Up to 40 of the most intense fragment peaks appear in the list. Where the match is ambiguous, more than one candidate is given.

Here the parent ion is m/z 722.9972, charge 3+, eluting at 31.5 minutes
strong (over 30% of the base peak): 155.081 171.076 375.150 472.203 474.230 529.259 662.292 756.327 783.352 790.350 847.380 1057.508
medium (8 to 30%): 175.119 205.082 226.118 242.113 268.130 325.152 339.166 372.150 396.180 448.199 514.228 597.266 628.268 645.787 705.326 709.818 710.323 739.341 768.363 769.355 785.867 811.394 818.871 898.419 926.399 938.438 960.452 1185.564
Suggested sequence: GDAGAPGAP(ox)GSQGAPGLQGMP(ox)GER
How sure: 35%
Neutral mass: 2165.970 Da
Peaks accounted for: 175.119 = y1, 474.230 = y4, 662.292 = y6, 790.350 = y7, 960.452 = y9, 1057.508 = y10, 529.259 = y10^2+, 1185.564 = y12, 785.867 = y16^2+, 898.419 = y19^2+, 372.150 = b5, 597.266 = b8, 226.118 = int(GAP), 242.113 = int(GAP(ox)), 339.166 = int(PGAP(ox)), 514.228 = int(P(ox)GSQGA)

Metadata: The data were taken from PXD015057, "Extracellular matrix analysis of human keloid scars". Sample: Homo sapiens. Experimental condition: material: dermis (de-epithelialized skin); extract: 4 M guanidine hydrochloride (integral ECM fraction). Digestion protease: trypsin. Acquisition instrument: Q Exactive.